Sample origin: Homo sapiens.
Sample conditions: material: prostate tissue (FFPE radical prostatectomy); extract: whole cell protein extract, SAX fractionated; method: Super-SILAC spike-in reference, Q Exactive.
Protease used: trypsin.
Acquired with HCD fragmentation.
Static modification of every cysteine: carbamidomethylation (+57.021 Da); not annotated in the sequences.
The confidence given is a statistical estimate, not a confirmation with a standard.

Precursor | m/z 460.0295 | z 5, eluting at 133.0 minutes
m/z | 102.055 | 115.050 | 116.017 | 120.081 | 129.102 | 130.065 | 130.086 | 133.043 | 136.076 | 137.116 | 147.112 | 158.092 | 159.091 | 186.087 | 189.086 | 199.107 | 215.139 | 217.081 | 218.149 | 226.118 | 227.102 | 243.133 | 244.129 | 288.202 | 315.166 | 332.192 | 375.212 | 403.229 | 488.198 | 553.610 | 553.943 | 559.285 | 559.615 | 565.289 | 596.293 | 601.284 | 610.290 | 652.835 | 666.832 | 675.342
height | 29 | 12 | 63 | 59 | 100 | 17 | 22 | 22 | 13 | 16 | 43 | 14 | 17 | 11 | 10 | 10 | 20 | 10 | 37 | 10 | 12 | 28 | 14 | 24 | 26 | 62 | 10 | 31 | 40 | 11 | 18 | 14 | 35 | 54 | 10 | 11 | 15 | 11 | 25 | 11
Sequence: KDEDLFREWLKDTCGANAK
Assignment confidence: 0.99
PTMs: only the fixed ones
Theoretical neutral mass: 2295.0954 Da
Matched intensity: 66%
Backbone bonds with an ion: 10 of 18
Protein match: Barrier-to-autointegration factor (BANF1, O75531)
Residues: 54-72
Protein's organism: Homo sapiens
Fragment ions: {"147.11": "y1", "218.15": "y2", "332.19": "y3", "403.23": "y4", "244.13": "b2", "488.20": "b4", "601.28": "b5", "610.29": "b9^2", "666.83": "b10^2", "559.62": "b13^3", "129.10": "y1-18", "130.09": "y1-17", "315.17": "y3-17", "226.12": "b2-18", "227.10": "b2-17", "158.09": "internal-AN-28", "186.09": "internal-AN", "189.09": "internal-DT-28", "217.08": "internal-DT", "102.06": "imm E", "120.08": "imm F", "133.04": "imm C(cam)", "159.09": "imm W"}